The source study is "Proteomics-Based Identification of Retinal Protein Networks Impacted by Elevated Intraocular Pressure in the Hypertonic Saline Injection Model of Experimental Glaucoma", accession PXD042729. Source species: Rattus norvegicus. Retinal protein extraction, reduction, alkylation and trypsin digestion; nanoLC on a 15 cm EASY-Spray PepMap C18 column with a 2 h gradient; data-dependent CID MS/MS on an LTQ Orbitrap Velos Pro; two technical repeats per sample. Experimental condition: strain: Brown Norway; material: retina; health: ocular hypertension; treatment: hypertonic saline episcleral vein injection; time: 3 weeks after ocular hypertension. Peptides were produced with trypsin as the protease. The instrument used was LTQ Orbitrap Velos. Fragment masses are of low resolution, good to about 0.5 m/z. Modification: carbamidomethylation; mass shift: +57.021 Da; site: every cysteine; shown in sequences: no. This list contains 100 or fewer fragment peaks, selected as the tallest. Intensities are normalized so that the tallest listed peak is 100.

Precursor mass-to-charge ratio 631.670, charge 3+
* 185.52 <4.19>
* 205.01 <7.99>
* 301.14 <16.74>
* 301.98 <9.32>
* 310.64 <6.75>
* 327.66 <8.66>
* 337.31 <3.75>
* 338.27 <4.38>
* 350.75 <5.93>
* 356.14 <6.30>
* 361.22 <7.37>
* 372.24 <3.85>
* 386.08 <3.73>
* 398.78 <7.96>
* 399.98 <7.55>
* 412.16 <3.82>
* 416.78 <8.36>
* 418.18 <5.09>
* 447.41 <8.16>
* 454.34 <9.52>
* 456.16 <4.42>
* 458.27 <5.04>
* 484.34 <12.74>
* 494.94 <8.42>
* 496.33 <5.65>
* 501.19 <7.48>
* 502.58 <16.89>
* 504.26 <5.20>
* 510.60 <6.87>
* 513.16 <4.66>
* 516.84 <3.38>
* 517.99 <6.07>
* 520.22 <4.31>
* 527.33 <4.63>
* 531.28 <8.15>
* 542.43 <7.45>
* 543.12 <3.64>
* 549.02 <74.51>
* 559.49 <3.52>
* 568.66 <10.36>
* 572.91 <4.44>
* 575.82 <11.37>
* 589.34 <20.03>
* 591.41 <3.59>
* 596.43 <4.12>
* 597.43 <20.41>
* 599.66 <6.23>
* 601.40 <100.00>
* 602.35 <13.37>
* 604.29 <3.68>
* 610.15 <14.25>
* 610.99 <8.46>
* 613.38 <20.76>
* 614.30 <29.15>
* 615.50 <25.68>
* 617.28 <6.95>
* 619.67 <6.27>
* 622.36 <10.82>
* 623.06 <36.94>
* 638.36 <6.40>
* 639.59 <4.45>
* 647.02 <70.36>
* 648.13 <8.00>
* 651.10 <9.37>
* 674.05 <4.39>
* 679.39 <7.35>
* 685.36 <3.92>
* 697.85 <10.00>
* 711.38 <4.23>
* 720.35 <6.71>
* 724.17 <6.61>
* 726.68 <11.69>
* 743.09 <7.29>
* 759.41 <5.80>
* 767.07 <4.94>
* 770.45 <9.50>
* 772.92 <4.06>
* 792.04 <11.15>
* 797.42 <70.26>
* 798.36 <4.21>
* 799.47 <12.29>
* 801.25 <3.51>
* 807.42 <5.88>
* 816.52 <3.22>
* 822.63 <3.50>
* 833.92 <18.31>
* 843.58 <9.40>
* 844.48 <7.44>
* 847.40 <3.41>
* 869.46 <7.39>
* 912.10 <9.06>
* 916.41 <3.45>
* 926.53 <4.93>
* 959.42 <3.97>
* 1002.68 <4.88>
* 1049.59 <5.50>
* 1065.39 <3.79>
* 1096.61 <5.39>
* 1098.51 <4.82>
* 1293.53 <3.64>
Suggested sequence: VKKGGGGTGPGAEPVPGASNR 0.99
Bonds covered: 10 of 20
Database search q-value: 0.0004
Taxon: Rattus norvegicus
Measured neutral mass: 1891.988 Da
Marked peaks: 301.14: y6^2; 338.27: b3-H2O; 356.14: b3; 447.41: y4; 484.34: b12^2; 504.26: y5; 527.33: b6; 549.02: b13^2; 597.43: b14^2; 601.40: y6; 602.35: y6 iso1; 647.02: b15^2; 685.36: b8; 759.41: b18^2; 797.42: y8; 798.36: y8 iso1; 926.53: y9; 1096.61: b13